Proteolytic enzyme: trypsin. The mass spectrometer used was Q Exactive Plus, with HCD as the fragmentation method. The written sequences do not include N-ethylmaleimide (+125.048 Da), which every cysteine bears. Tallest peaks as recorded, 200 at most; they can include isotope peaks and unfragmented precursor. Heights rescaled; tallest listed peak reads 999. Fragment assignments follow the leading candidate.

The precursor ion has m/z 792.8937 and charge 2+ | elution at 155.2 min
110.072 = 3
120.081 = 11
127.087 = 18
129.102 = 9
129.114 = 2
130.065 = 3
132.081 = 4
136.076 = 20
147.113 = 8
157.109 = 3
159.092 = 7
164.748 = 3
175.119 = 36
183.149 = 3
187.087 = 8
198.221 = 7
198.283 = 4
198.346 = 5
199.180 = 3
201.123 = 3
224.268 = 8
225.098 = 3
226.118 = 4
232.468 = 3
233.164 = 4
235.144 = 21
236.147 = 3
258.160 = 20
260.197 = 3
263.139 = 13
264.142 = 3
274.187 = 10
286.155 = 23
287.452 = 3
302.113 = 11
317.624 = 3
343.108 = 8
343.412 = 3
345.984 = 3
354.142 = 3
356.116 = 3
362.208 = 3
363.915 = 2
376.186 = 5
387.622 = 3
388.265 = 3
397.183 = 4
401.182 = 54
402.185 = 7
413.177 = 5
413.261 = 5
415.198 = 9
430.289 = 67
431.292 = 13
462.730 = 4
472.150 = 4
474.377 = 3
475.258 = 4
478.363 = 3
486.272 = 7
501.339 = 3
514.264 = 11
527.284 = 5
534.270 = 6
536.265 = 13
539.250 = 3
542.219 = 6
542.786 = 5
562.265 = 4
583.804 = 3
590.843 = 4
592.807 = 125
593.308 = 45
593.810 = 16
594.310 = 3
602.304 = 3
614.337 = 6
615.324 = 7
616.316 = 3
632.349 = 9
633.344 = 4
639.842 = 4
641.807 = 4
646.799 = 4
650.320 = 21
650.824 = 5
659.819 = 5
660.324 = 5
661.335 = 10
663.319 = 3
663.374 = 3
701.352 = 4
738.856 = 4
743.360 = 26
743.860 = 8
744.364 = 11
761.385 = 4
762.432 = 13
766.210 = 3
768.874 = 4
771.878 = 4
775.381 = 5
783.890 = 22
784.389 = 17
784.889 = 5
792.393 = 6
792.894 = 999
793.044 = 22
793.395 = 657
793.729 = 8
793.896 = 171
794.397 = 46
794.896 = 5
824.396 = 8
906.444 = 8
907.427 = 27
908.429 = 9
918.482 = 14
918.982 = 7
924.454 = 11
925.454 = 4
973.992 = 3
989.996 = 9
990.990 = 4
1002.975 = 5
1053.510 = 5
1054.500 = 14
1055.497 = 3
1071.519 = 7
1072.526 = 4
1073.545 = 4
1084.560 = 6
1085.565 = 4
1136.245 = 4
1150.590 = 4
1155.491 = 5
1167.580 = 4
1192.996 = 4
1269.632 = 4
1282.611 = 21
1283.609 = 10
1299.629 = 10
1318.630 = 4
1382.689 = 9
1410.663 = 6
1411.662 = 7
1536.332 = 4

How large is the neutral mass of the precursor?
That works out to 1583.773 Da: (m/z − 1.00728) × 2.

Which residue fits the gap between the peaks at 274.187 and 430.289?
Here the gap is 156.102, a match for arginine (R) with its residue mass of 156.101.

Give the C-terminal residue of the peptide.
Arginine, written R.

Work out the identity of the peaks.
precursor(2+) (792.894) | precursor(2+) iso1 (793.395) | precursor(2+) iso2 (793.896) | y9(2+) (592.807) | y3 (430.289) | b3 (401.182) | precursor(2+) iso3 (794.397) | y9(2+) iso1 (593.308) | y1 (175.119) | y7-NH3 (907.427) | y11(2+) (743.360) | b2 (286.155) | precursor-H2O(2+) (783.890) | y10(2+) (650.320) | y10-NH3 (1282.611) | imm. Y (136.076) | a2 (258.160) | precursor-H2O(2+) iso1 (784.389) | y9(2+) iso2 (593.810) | y8-NH3 (1054.500) | y8(2+) (536.265) | y3 iso1 (431.292) | y7 (924.454) | y11(2+) iso2 (744.364) | imm. F (120.081) | b4 (514.264) | int. WD (302.113) | b5 (661.335) | y10-NH3 iso1 (1283.609) | y2 (274.187) | y10 (1299.629) | y5 (632.349) | int. WDL (415.198) | y7-NH3 iso1 (908.429) | y7-H2O (906.444) | b6 (824.396) | y11(2+) iso1 (743.860) | imm. W (159.092) | a4 (486.272) | b3 iso1 (402.185) | y5-NH3 (615.324) | y8 (1071.519) | b11 iso1 (1411.662) | b11 (1410.663) | y5-H2O (614.337) | int. DLF (376.186) | y10(2+) iso1 (650.824) | y3-NH3 (413.261) | precursor-H2O(2+) iso2 (784.889) | b9 (1155.491) | y8-H2O (1053.510) | y10-NH3(2+) (641.807) | int. WDLF (562.265) | y7(2+) (462.730) | y6 (761.385) | y7 iso1 (925.454) | y8 iso1 (1072.526) | y9-NH3 (1167.580) | y8-NH3 iso1 (1055.497) | y9-H2O(2+) (583.804) | y9(2+) iso3 (594.310) | int. DLFY (539.250) | y1-H2O (157.109) | imm. R (129.114)

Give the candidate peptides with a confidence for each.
{"VWDLFYESDRVR": 0.99}